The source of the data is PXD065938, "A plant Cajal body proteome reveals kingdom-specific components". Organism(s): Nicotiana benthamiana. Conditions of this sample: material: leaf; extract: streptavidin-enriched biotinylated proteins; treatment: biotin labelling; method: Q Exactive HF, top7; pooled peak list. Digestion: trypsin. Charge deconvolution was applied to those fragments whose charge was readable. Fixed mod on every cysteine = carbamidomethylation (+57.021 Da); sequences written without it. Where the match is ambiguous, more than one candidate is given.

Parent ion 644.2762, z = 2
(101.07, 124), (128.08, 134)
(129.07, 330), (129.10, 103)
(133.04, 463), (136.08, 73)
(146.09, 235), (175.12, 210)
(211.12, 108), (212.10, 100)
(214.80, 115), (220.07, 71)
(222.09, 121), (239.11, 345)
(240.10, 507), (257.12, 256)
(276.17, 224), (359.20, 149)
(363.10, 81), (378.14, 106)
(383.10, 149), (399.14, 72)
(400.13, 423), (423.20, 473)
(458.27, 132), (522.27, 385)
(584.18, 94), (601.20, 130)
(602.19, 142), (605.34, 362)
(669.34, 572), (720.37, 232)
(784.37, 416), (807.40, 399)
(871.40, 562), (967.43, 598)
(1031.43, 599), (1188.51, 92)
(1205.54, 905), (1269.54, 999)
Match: QQCSDFVM(+15.99)TR
Confidence: 99%
Modified residues: oxidation on M8 | Elemental formula: C51H82N16O19S2 | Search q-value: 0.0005 | Order not shown by the fragments: none
Interpreted peaks: 175.12 y1 +R, 276.17 y2 +T, 423.20 y3 +M(+15.99), 522.27 y4 +V, 669.34 y5 +F, 784.37 y6 +D, 871.40 y7 +S, 1031.43 y8 +C, 257.12 b2 +QQ, 359.20 y3-CH4SO, 458.27 y4-CH4SO, 605.34 y5-CH4SO, 720.37 y6-CH4SO, 807.40 y7-CH4SO, 967.43 y8-CH4SO, 239.11 b2-H2O, 240.10 b2-NH3, 399.14 b3-H2O, 400.13 b3-NH3, 601.20 b5-H2O, 602.19 b5-NH3, 101.07 a1, 363.10 CSD internal, 133.04 imm(C(cam))